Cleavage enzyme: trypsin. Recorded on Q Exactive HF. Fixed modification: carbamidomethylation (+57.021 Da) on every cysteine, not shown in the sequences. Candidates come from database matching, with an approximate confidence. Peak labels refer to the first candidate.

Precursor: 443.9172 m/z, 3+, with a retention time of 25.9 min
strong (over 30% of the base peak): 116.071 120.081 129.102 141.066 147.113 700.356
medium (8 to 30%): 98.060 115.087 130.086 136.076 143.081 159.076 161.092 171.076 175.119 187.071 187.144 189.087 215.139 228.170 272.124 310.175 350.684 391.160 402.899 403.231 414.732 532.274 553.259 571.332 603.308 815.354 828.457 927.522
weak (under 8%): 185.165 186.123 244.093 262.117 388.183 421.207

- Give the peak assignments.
  175.119 → y1 +R
403.231 → y3 +VE
532.274 → y4 +E
603.308 → y5 +A
700.356 → y6 +P
350.684 → y6++
828.457 → y7 +K
414.732 → y7++
571.332 → y10++ +TLV
189.087 → b2 +ST
927.522 → b9
171.076 → b2-H2O
272.124 → b3-H2O
161.092 → a2

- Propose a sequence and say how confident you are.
  STTLVKPAEVER - secure, 99%

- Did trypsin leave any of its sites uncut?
  No, none.

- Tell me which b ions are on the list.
  b2 and b9.